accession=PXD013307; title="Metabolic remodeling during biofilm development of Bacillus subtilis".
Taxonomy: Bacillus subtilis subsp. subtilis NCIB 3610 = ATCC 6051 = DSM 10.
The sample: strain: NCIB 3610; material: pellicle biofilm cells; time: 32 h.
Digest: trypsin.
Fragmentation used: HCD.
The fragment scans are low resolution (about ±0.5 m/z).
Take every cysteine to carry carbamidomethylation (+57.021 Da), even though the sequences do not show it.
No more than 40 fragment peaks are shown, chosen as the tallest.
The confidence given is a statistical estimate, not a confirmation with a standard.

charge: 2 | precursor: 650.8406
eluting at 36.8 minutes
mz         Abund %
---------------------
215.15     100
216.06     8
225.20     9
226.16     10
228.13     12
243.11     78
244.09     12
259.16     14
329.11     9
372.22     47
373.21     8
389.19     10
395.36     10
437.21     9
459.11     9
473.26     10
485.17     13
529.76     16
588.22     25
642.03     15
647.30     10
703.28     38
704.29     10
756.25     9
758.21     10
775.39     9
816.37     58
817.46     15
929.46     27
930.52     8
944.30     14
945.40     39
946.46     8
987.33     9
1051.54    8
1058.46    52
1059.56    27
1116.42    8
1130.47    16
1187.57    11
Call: IEEIIDENGLR (prob. 0.99)
PTMs: none
Formula: C55H93N15O21
Calculated monoisotopic mass: 1299.6670 Da
Intensity explained: 70%
Bond coverage: 7 of 10
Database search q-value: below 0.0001
From protein: Sulfite reductase [NADPH] hemoprotein beta-component (cysI, O32213)
Species: Bacillus subtilis
Precursor neutral mass: 1299.667 Da
Residues the ladder does not order: N8-R11
Assignments:
459.11	y4
588.22	y5 +E
703.28	y6 +D
816.37	y7 +I
929.46	y8 +I
1058.46	y9 +E
529.76	y9++
1187.57	y10 +E
243.11	b2 +IE
372.22	b3 +E
485.17	b4 +I
225.20	b2-H2O
215.15	a2
642.03	parent-H2O++
373.21	b3 M+1
704.29	y6 M+1
817.46	y7 M+1
930.52	y8 M+1
1059.56	y9 M+1